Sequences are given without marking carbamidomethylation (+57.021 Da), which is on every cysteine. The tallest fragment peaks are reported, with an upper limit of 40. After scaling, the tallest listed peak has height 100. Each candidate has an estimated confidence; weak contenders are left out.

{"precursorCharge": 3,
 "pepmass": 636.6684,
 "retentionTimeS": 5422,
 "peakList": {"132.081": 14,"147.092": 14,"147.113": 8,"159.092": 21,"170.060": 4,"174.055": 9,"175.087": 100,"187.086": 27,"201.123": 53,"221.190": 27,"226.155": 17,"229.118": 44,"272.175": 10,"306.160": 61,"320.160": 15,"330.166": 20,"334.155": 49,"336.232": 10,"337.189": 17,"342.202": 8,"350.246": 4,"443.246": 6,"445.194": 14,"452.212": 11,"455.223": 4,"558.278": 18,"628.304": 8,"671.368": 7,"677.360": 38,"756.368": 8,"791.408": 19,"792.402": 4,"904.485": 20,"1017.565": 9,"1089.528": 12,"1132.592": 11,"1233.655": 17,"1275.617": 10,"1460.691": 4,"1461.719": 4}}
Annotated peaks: 147.113 (y1 +K), 337.189 (y2 +W[Trp->Kynurenin]), 452.212 (y3 +D), 677.360 (y5 +PK), 791.408 (y6 +N), 904.485 (y7 +L), 1017.565 (y8 +L), 1132.592 (y9 +D), 1233.655 (y10 +T), 334.155 (b2 +FW), 320.160 (y2-NH3), 306.160 (a2), 330.166 (internal DIT), 342.202 (internal LDI), 443.246 (internal LDIT), 445.194 (internal DITD), 455.223 (internal NPKD), 159.092 (imm W)
Top candidate: FWLDITDLLNPKDW[Trp->Kynurenin]K
Match confidence: moderate
Lower-ranked matches: FWIDITDLLNPKDW[Trp->Kynurenin]K (very weak)
Observed mass: 1906.983 Da

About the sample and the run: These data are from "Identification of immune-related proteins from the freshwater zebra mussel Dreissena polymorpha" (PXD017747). In terms of species, the sample is from Dreissena polymorpha. Enzyme: trypsin. Spectra from Q Exactive HF.